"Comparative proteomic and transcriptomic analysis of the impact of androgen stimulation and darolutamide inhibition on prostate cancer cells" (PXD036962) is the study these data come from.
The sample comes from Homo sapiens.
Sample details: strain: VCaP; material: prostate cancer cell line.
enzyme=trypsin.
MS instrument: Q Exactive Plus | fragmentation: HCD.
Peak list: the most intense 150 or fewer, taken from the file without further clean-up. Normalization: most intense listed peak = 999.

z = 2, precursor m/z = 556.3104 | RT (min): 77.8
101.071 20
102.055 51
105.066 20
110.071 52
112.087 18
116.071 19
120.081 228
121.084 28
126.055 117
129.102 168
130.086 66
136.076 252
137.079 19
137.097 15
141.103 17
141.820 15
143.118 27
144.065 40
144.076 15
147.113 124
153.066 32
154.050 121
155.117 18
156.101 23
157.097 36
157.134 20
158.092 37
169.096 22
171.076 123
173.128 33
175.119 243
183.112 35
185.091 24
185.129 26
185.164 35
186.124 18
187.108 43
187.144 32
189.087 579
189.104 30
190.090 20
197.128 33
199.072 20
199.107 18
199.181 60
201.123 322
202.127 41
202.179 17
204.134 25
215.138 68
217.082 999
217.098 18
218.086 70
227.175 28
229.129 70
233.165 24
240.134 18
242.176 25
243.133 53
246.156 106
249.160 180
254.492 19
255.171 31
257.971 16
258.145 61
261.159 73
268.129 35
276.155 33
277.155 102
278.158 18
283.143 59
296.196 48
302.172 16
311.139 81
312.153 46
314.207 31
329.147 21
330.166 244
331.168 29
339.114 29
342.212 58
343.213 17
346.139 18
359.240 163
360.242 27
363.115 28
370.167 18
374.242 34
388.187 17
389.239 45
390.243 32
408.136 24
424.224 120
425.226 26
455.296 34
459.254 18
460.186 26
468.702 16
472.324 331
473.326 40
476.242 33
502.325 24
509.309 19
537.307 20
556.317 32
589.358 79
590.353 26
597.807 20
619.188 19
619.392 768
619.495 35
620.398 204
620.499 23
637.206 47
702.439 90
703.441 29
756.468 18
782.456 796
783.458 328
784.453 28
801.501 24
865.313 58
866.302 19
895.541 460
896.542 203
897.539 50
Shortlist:
1. SELYFLIAR - 0.99
Modifications: none | Chemical formula: C53H82N12O14 | Calculated monoisotopic mass: 1110.6073 Da | Order not fixed by the main ion series: S1-E2
Fragment assignments: b2 at 217.082, y6 at 782.456, y5 at 619.392, a2 at 189.087, y7 at 895.541, y4 at 472.324, y6 isotope at 783.458, immonium Y at 136.076, b3 at 330.166, y1 at 175.119, immonium F at 120.081, y5 isotope at 620.398, y7 isotope at 896.542, int LY-CO at 249.160, y3 at 359.240, int LYF at 424.224, y2 at 246.156, int LY at 277.155, int YF at 311.139, int FL at 261.159, y2-NH3 at 229.129, b2 isotope at 218.086, int EL-CO at 215.138, int LI-CO at 199.181, int YF-CO at 283.143, y3-NH3 at 342.212, int EL at 243.133, immonium E at 102.055, y7 2nd isotope at 897.539, b3-H2O at 312.153, y4 isotope at 473.326, y1-NH3 at 158.092, int FLI at 374.242, y4-NH3 at 455.296, b3 isotope at 331.168, immonium F isotope at 121.084, int LI at 227.175, y3 isotope at 360.242, int IA at 185.129, int LYF isotope at 425.226, int FL-CO at 233.165, a2 isotope at 190.090, int LYFL at 537.307, b2-H2O at 199.072, int IA-CO at 157.134, immonium Y isotope at 137.079, immonium R-NH3 at 112.087, int LY isotope at 278.158, y3-NH3 isotope at 343.213, a3 at 302.172